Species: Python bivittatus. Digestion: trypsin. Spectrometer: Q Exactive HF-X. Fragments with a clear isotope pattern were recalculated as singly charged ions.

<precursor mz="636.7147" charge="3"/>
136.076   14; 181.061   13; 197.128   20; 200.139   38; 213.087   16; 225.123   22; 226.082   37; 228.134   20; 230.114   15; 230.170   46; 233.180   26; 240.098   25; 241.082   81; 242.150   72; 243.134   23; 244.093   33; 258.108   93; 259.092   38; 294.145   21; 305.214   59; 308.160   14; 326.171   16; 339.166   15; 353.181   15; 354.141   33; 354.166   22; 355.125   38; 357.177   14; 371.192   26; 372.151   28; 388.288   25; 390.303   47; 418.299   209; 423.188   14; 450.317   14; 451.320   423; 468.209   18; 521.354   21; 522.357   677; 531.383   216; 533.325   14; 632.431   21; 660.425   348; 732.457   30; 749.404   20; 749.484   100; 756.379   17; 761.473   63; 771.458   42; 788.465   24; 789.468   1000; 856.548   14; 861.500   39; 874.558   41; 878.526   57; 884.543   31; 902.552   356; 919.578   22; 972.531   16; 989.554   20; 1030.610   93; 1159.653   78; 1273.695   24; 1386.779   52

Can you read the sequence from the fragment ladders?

The uncharged mass of the precursor at m/z 636.7147 (3+) is 1907.122 Da.

Reading from the C-terminal end, the y series starts at water plus a proton (19.018):
y1 451.320: +432.302 = K(+304.21)
y2 522.357: +71.037 = A
y4 749.484: +227.127 = a gap (could be A + R, or L/I + N, or Q + V, in either order)
y5 878.526: +129.042 = E
From the final y ion to the full peptide (MH+): 1029.60 = an unresolved gap

b series (read from the N-terminus; start 1.007, a proton):
b1 418.299: +417.292 = L/I with the terminal +304.21
b2 531.383: +113.084 = L/I
b3 660.425: +129.042 = E
b4 789.468: +129.043 = E
b5 902.552: +113.084 = L/I
b6 1030.610: +128.058 = Q
b7 1159.653: +129.043 = E
b8 1273.695: +114.042 = N
b9 1386.779: +113.084 = L/I
Last b -> MH+ - H2O (whole peptide): 503.34 = a gap (could be A + K(+304.21), in either order)

So the match is [+304.2071]-ILEELQENLAK[+304.2071], and its mass works out to 1907.122 Da. Note that the steps do not separate L from I.

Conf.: high
Fragment annotation: 200.139 = internal NL-CO | 225.123 = internal LE-H2O | 226.082 = internal EN-H2O | 228.134 = internal NL | 230.114 = internal QE-CO | 240.098 = internal QE-H2O | 241.082 = internal EE-H2O | 242.150 = internal LQ | 243.134 = internal LE | 244.093 = internal EN | 258.108 = internal QE | 259.092 = internal EE | 305.214 = tag ion | 339.166 = internal ENL-H2O | 353.181 = internal ELQ-H2O | 354.141 = internal QEN-H2O | 357.177 = internal ENL | 371.192 = internal ELQ | 372.151 = internal QEN | 390.303 = a1 | 418.299 = b1 | 451.320 = y1 | 522.357 = y2 | 531.383 = b2 | 632.431 = a3 | 660.425 = b3 | 732.457 = y4-NH3 | 749.484 = y4 | 761.473 = a4 | 771.458 = b4-H2O | 789.468 = b4 | 861.500 = y5-NH3 | 874.558 = a5 | 878.526 = y5 | 884.543 = b5-H2O | 902.552 = b5 | 989.554 = y6-NH3 | 1030.610 = b6 | 1159.653 = b7 | 1273.695 = b8 | 1386.779 = b9